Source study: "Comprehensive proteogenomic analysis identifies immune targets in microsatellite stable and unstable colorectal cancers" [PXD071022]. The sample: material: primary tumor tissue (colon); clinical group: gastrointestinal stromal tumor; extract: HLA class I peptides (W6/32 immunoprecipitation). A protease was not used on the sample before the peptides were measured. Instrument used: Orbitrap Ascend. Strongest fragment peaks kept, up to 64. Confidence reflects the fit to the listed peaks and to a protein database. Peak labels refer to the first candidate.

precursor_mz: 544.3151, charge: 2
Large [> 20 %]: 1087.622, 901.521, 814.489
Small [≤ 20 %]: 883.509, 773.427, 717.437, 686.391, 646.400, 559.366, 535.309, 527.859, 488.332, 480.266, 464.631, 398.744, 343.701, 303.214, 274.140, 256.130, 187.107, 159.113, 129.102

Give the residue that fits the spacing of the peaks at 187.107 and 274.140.
The gap amounts to 87.033; the matching residue is serine (S) at residue mass 87.032.

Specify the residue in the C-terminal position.
That is lysine (K).

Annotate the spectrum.
m/z 303.214: y2+ +RK
m/z 488.332: y4+ +GK
m/z 559.366: y5+ +A
m/z 646.400: y6+ +S
m/z 717.437: y7+ +A
m/z 814.489: y8+ +P
m/z 901.521: y9+ +S
m/z 187.107: b2+ +SV
m/z 274.140: b3+ +S
m/z 129.102: y1-H2O+
m/z 398.744: y8-H2O++
m/z 883.509: y9-H2O+
m/z 256.130: b3-H2O+
m/z 159.113: a2+
m/z 535.309: parent-H2O++
m/z 1087.622: parent+

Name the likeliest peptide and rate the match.
SVSPASAGKRK [99%]

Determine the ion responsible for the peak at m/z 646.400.
mz=646.400; ion=y6+; description=the last 6 residues (SAGKRK), charge 1+

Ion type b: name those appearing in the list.
b2 and b3.